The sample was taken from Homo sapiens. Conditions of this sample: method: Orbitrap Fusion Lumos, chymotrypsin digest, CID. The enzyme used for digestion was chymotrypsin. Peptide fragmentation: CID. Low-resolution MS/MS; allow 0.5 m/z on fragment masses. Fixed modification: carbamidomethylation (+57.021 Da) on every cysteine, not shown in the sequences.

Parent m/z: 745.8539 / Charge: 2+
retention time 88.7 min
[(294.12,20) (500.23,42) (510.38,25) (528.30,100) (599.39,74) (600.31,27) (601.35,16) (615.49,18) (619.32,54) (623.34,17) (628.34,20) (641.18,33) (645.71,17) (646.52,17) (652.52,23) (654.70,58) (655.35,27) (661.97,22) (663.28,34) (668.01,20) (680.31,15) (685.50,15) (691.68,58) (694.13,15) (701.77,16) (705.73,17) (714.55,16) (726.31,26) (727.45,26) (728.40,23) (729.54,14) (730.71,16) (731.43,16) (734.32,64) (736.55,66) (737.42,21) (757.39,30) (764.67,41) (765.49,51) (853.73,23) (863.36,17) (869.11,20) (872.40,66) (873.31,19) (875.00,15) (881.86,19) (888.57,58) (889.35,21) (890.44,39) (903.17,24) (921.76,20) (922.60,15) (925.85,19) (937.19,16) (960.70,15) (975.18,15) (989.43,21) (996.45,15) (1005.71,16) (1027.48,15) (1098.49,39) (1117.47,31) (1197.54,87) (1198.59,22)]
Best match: VVDVSQEDPEVQF
Estimated confidence: 99%
Chemical formula: C65H99N15O25 | Monoisotopic mass: 1489.6937 Da | Precursor error: -0.3 ppm | Share of listed intensity explained: 29% | Bond coverage: 6 of 12 | Protein: Immunoglobulin heavy constant gamma 4 (IGHG4, P01861) | Protein positions: 143-155 | Cleavage: one end was not made by the enzyme
Marked peaks:
| m/z | ion |
|---|---|
| 294.12 | y2 |
| 500.23 | b5 |
| 619.32 | y5 |
| 628.34 | b6 |
| 734.32 | y6 |
| 736.55 | precursor-H2O 2+ |
| 757.39 | b7 |
| 863.36 | y7 |
| 872.40 | b8 |
| 873.31 | b8 13C |
| 1098.49 | b10 |
| 1197.54 | b11 |
| 1198.59 | b11 13C |